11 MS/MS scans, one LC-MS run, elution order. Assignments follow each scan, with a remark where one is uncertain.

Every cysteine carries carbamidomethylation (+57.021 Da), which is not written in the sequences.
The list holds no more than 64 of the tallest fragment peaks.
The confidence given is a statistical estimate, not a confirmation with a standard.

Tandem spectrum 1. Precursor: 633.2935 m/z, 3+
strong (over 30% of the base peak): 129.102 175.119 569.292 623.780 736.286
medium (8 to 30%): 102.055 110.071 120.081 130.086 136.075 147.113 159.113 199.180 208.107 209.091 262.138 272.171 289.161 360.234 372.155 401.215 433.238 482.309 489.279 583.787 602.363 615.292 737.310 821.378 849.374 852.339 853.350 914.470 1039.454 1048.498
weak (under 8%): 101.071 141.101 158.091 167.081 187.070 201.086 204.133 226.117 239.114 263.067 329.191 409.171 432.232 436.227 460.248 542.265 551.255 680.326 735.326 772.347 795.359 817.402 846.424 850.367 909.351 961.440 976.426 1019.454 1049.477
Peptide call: RYEDDGISDDEIEGKR as its M+1 isotope 99%
Labelled peaks: 102.055 Imm-E | 136.075 Imm-Y | 158.091 y(1)-NH3 | 175.119 y(1) | 360.234 y(3) | 489.279 y(4) | 602.363 y(5) | 736.286 b(6) | 821.378 a(7) | 846.424 y(7) | 849.374 b(7) | 1048.498 y(9)

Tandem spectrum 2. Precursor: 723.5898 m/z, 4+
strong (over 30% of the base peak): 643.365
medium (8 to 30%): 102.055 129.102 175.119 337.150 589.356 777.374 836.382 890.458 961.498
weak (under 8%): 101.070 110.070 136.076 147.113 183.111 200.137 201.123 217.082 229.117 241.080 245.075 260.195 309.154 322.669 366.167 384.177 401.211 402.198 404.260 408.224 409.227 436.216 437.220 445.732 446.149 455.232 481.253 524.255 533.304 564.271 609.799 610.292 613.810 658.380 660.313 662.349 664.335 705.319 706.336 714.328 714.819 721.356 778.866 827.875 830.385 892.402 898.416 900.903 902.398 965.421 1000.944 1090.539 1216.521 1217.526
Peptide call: KASN(+0.98)GNARPETVTNDDEEALDEETKR as its M+1 isotope 85%; alternatively KASNGN(+0.98)ARPETVTNDDEEALDEETKR as its M+1 isotope 5%
Labelled peaks, assuming the first: 102.055 Imm-E | 175.119 y(1) | 183.111 b(2)-NH3 | 200.137 b(2) | 322.669 y(5)-H2O 2+ | 402.198 b(4) | 404.260 y(3) | 437.220 y(7)-NH3 2+ | 445.732 y(7) 2+ | 446.149 internal TNDD | 481.253 y(8) 2+ | 533.304 y(4) | 564.271 b(11) 2+ | 610.292 y(10) 2+ | 613.810 b(12) 2+ | 662.349 y(5) | 664.335 b(13) 2+ | 721.356 b(14) 2+ | 777.374 y(6) | 778.866 b(15) 2+ | 827.875 b(16)-NH3 2+ | 830.385 y(22) 3+ | 836.382 b(16) 2+ | 890.458 y(7) | 900.903 b(17) 2+ | 961.498 y(8) | 965.421 b(18) 2+ | 1000.944 b(19) 2+ | 1090.539 y(9)

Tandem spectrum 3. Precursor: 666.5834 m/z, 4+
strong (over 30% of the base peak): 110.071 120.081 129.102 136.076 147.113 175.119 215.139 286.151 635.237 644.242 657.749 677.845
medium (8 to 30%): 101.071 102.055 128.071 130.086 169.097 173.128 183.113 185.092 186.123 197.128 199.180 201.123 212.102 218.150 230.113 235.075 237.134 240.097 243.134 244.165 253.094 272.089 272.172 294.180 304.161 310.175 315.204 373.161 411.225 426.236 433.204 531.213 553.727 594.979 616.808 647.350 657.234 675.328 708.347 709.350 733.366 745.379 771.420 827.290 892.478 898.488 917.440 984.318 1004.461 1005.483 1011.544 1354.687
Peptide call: LEQTVSM(+15.99)ATTTQPMTQHLHVTYK as its M+2 isotope 90%
Labelled peaks: 101.071 Imm-Q | 102.055 Imm-E | 110.071 Imm-H | 129.102 y(1)-H2O | 130.086 y(1)-NH3 | 136.076 Imm-Y | 147.113 y(1) | 215.139 a(2) | 243.134 b(2) | 310.175 y(2) | 411.225 y(3) | 647.350 y(5) | 677.845 y(11) 2+ | 708.347 internal PMTQHL | 709.350 internal PMTQHL 13C | 733.366 y(12)-NH3 2+ | 1354.687 y(11)

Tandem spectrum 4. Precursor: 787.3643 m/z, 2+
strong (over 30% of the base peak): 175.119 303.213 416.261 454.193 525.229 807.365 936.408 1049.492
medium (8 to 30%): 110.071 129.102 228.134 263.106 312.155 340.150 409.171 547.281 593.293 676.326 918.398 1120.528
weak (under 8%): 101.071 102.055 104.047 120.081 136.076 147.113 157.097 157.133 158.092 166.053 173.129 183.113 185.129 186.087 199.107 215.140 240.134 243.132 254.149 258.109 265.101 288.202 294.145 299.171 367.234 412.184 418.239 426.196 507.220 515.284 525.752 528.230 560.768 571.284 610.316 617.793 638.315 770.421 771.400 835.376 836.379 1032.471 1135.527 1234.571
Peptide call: ED(-18.01)INAIEMEEDKR 60%; alternatively E(-18.01)DINAIEMEEDKR 25%
Labelled peaks, assuming the first: 102.055 a(1) | 157.133 internal AI-CO | 158.092 y(1)-NH3 | 175.119 y(1) | 185.129 internal AI | 186.087 internal NA | 215.140 internal IE-CO | 228.134 internal IN | 243.132 internal IE | 299.171 internal INA | 303.213 y(2) | 312.155 a(3) | 340.150 b(3) | 418.239 y(3) | 426.196 a(4) | 454.193 b(4) | 507.220 b(5)-H2O | 525.229 b(5) | 547.281 y(4) | 560.768 y(9) 2+ | 610.316 a(6) | 617.793 y(10) 2+ | 638.315 b(6) | 676.326 y(5) | 807.365 y(6) | 918.398 y(7)-H2O | 936.408 y(7) | 1032.471 y(8)-NH3 | 1049.492 y(8) | 1120.528 y(9) | 1234.571 y(10)

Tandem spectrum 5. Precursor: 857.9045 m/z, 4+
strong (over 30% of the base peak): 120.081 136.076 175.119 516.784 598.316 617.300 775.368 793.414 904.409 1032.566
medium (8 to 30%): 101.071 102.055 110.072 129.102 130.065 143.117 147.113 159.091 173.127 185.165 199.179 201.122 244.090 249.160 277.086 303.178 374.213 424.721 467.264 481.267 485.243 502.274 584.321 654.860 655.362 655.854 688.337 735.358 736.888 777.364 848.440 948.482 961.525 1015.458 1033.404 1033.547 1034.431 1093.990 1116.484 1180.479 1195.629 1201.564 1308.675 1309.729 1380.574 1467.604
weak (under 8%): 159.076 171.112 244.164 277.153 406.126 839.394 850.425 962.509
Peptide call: AFIHHELLAYLYSSADQSSLM(+15.99)EESADQAQR as its M+2 isotope 95%
Labelled peaks: 101.071 Imm-Q | 102.055 Imm-E | 110.072 Imm-H | 120.081 Imm-F | 136.076 Imm-Y | 159.076 internal SA | 173.127 internal SL-CO | 175.119 y(1) | 201.122 internal SL | 249.160 internal YL-CO | 277.086 internal M(+15.99)E | 277.153 internal YL | 303.178 y(2) | 374.213 y(3) | 406.126 internal M(+15.99)EE | 424.721 b(7) 2+ | 481.267 b(8) 2+ | 485.243 y(4)-NH3 | 502.274 y(4) | 516.784 b(9) 2+ | 598.316 b(10) 2+ | 617.300 y(5) | 654.860 b(11) 2+ | 655.362 b(11) 2+ 13C | 688.337 y(6) | 735.358 b(6) | 775.368 y(7) | 848.440 b(7) | 904.409 y(8) | 961.525 b(8) | 1032.566 b(9) | 1116.484 y(20) 2+ | 1180.479 y(10) | 1195.629 b(10)

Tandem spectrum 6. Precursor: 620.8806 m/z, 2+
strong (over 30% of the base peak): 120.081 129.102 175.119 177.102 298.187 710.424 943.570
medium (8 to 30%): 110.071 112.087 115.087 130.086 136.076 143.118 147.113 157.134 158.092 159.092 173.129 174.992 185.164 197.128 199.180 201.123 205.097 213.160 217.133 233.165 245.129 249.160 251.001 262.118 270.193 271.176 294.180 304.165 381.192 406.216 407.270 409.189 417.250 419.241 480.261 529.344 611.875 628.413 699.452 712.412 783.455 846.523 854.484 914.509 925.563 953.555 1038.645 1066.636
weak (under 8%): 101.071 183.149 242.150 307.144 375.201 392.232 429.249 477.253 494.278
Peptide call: (+27.99)-IRPFAVAAVLR 65%
Labelled peaks: 112.087 Imm-R-NH3 | 120.081 Imm-F | 158.092 y(1)-NH3 | 175.119 y(1) | 185.164 internal VL-CO | 213.160 internal VL | 217.133 internal PF-CO | 242.150 internal AVA | 245.129 internal PF | 270.193 a(2) | 271.176 y(2)-NH3 | 298.187 b(2) | 392.232 b(7) 2+ | 529.344 y(5) | 611.875 precursor-H2O 2+ | 628.413 y(6) | 699.452 y(7) | 712.412 b(6) | 783.455 b(7) | 846.523 y(8) | 854.484 b(8) | 925.563 a(9) | 943.570 y(9) | 953.555 b(9) | 1038.645 a(10) | 1066.636 b(10)

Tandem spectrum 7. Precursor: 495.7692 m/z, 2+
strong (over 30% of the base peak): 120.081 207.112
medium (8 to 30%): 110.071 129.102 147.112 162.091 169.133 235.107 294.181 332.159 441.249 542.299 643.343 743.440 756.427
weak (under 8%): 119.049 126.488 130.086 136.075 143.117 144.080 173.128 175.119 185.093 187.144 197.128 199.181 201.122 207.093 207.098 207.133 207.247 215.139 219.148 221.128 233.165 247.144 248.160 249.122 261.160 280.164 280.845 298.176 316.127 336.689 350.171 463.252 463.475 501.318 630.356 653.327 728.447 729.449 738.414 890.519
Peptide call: SFLTTFFK 99%
Labelled peaks: 120.081 Imm-F | 129.102 y(1)-H2O | 130.086 y(1)-NH3 | 147.112 y(1) | 187.144 internal LT-CO | 197.128 internal LT-H2O | 207.112 a(2) | 215.139 internal LT | 221.128 internal TF-CO | 233.165 internal FL-CO | 235.107 b(2) | 249.122 internal TF | 261.160 internal FL | 294.181 y(2) | 332.159 internal TTF-H2O | 350.171 internal TTF | 441.249 y(3) | 463.252 internal FLTT | 542.299 y(4) | 643.343 y(5) | 738.414 y(6)-H2O | 756.427 y(6)

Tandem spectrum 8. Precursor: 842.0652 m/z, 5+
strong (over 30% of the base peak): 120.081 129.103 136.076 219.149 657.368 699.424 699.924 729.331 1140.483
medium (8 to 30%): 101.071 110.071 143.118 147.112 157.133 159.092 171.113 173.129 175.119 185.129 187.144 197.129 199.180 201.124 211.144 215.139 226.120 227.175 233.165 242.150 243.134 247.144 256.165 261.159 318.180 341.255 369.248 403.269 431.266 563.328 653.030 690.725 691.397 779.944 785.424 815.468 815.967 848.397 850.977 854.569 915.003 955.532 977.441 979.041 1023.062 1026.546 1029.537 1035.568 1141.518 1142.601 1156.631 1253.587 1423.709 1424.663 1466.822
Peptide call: LPHVVSHVHTPLLQAAQQIIELQEAAQINAGLQPTNLGR as its M+1 isotope 70%; alternatively LPHVVSHVHTPLLQAAQQIIELQEAAQIN(+0.98)AGLQPTNLGR 10%; alternatively LPHVVSHVHTPLLQAAQQIIELQEAAQ(+0.98)INAGLQPTNLGR 5%
Labelled peaks, assuming the first: 101.071 Imm-Q | 110.071 Imm-H | 175.119 y(1) | 211.144 b(2) | 242.150 internal AGL | 653.030 b(18) 3+ | 657.368 y(6) | 690.725 b(19) 3+ | 779.944 b(14) 2+ | 785.424 y(7) | 815.468 b(15) 2+ | 815.967 b(15) 2+ 13C | 850.977 b(16) 2+ | 915.003 b(17) 2+ | 955.532 y(9) | 979.041 b(18) 2+

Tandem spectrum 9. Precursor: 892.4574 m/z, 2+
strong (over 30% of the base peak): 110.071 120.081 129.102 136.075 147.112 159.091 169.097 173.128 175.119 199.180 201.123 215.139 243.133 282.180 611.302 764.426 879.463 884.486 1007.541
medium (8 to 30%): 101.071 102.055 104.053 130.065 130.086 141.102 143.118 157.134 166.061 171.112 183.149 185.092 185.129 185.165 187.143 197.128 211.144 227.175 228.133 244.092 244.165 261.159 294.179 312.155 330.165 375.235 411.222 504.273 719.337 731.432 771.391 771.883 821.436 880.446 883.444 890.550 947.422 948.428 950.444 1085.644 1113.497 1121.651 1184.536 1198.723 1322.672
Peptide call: EISMSDLKDFLESIR as its M+1 isotope 99%
Labelled peaks: 102.055 a(1) | 104.053 Imm-M | 120.081 Imm-F | 175.119 y(1) | 215.139 a(2) | 243.133 b(2) | 312.155 b(3)-H2O | 330.165 b(3) | 375.235 y(3) | 504.273 y(4) | 764.426 y(6) | 879.463 y(7) | 883.444 precursor-NH3 2+ | 1007.541 y(8) | 1322.672 y(11)

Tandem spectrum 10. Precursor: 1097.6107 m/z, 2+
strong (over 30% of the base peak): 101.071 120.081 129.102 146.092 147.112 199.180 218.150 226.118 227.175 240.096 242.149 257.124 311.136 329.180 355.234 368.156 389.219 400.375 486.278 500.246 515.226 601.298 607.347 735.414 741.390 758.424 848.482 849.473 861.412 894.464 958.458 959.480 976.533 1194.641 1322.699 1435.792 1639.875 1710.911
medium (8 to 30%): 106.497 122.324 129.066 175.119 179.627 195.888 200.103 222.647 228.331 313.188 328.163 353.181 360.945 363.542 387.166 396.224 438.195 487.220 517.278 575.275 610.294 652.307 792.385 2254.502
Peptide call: ILQQAGFIQFAQLQFLEAK as its M+1 isotope 99%
Labelled peaks: 101.071 Imm-Q | 120.081 Imm-F | 129.102 y(1)-H2O | 147.112 y(1) | 199.180 a(2) | 218.150 y(2) | 227.175 b(2) | 257.124 internal QAG | 313.188 internal AQL | 329.180 y(3)-H2O | 355.234 b(3) | 389.219 internal FIQ | 517.278 internal QLQF | 607.347 y(5) | 735.414 y(6) | 741.390 b(7)-NH3 | 758.424 b(7) | 848.482 y(7) | 976.533 y(8) | 1194.641 y(10) | 1322.699 y(11) | 1435.792 y(12) | 1639.875 y(14) | 1710.911 y(15)

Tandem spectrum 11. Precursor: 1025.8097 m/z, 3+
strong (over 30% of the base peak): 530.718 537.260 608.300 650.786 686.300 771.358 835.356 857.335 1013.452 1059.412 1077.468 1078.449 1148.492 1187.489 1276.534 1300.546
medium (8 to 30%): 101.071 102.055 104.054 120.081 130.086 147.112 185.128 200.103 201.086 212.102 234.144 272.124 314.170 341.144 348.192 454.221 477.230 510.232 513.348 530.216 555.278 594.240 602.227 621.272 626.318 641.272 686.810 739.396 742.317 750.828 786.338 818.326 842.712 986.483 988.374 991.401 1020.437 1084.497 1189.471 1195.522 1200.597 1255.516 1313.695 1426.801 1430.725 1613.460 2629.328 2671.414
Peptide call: HSADVMSEMAQIAEALLQAGANPNM(+15.99)QDSK as its M+2 isotope 99%
Labelled peaks: 101.071 Imm-Q | 102.055 Imm-E | 104.054 Imm-M | 130.086 y(1)-NH3 | 147.112 y(1) | 185.128 internal IA | 200.103 internal AQ | 201.086 internal AE | 212.102 internal NP | 234.144 y(2) | 272.124 internal AEA | 314.170 internal IAE | 477.230 y(4) | 510.232 b(5) | 530.216 b(10) 2+ | 530.718 y(10)-NH3 2+ | 594.240 b(11) 2+ | 641.272 b(6) | 650.786 b(12) 2+ | 686.300 b(13) 2+ | 686.810 y(13)-NH3 2+ | 742.317 b(14)-NH3 2+ | 750.828 b(14) 2+ | 771.358 y(7)-CH4SO | 786.338 b(15) 2+ | 818.326 y(7)-NH3 | 835.356 y(7) | 857.335 b(8) | 988.374 b(9) | 1013.452 y(10)-CH4SO | 1020.437 y(9) | 1059.412 b(10) | 1077.468 y(10) | 1084.497 y(11)-CH4SO | 1148.492 y(11) | 1187.489 b(11) | 1276.534 y(12) | 1300.546 b(12)

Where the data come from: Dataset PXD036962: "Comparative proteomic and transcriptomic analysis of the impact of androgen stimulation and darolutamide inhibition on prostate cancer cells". The biological source of the sample is Homo sapiens. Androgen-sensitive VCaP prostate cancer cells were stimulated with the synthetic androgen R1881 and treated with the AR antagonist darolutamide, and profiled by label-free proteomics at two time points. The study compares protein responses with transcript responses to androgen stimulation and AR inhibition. Sample details: strain: VCaP; material: prostate cancer cell line. Enzymatic digestion was performed using trypsin. The instrument in this experiment was Q Exactive Plus; ions were fragmented by HCD.